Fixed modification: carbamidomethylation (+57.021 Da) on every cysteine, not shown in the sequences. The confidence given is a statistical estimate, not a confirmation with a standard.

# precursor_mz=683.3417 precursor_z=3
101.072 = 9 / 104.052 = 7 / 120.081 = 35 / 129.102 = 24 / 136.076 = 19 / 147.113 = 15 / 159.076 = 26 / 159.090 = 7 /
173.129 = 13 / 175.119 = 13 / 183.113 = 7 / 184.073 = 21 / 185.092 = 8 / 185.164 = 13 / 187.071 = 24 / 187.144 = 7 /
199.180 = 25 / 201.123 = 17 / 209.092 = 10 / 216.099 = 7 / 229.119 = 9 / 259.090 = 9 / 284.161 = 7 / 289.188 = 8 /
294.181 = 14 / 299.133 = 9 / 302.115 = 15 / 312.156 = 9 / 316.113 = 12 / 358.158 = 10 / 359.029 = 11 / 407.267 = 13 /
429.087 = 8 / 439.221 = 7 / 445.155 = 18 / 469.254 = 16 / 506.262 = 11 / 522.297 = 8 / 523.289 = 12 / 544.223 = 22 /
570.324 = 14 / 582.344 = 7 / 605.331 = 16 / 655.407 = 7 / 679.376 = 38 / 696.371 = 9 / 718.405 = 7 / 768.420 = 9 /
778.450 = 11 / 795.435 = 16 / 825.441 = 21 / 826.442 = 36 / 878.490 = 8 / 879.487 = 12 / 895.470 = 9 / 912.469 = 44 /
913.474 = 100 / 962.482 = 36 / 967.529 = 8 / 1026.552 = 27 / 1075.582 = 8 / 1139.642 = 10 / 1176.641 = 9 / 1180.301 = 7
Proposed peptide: DAEEVISQTIDT[Formyl]IVDMIK (strong)
Monoisotopic mass: 2047.0031 Da
Error: +0.1 ppm
Backbone bonds with an ion: 8 of 17
Taxon: Mus musculus
Precursor neutral mass: 2047.003 Da
Residues whose order the peaks leave open: D1-A2, I6-I10, D11-I13, D15-I17
Marked peaks:
101.072 = 9 = Q immonium / 104.052 = 7 = M immonium / 120.081 = 35 = ? / 129.102 = 24 = y1-H2O+ / 136.076 = 19 = ? / 147.113 = 15 = y1+ / 159.076 = 26 = a2+ / 159.090 = 7 = ? /
173.129 = 13 = ? / 175.119 = 13 = ? / 183.113 = 7 = ? / 184.073 = 21 = ? / 185.092 = 8 = ? / 185.164 = 13 = ? / 187.071 = 24 = b2+ / 187.144 = 7 = ? /
199.180 = 25 = ? / 201.123 = 17 = ? / 209.092 = 10 = ? / 216.099 = 7 = ? / 229.119 = 9 = ? / 259.090 = 9 = ? / 284.161 = 7 = ? / 289.188 = 8 = ? /
294.181 = 14 = ? / 299.133 = 9 = ? / 302.115 = 15 = ? / 312.156 = 9 = ? / 316.113 = 12 = b3+ / 358.158 = 10 = int. EEV / 359.029 = 11 = ? / 407.267 = 13 = ? /
429.087 = 8 = ? / 439.221 = 7 = ? / 445.155 = 18 = b4+ / 469.254 = 16 = ? / 506.262 = 11 = y4+ / 522.297 = 8 = ? / 523.289 = 12 = ? / 544.223 = 22 = b5+ /
570.324 = 14 = ? / 582.344 = 7 = ? / 605.331 = 16 = y5+ / 655.407 = 7 = ? / 679.376 = 38 = ? / 696.371 = 9 = ? / 718.405 = 7 = ? / 768.420 = 9 = ? /
778.450 = 11 = ? / 795.435 = 16 = ? / 825.441 = 21 = ? / 826.442 = 36 = ? / 878.490 = 8 = ? / 879.487 = 12 = ? / 895.470 = 9 = ? / 912.469 = 44 = ? /
913.474 = 100 = ? / 962.482 = 36 = y8+ / 967.529 = 8 = ? / 1026.552 = 27 = ? / 1075.582 = 8 = ? / 1139.642 = 10 = ? / 1176.641 = 9 = ? / 1180.301 = 7 = ?

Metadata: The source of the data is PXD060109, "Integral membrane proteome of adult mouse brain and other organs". The sample was prepared from Mus musculus. Recorded for this sample: genotype: wild type; material: skeletal muscle; extract: integral membrane fraction (carbonate-extracted); time: adult. Proteolysis was carried out with trypsin.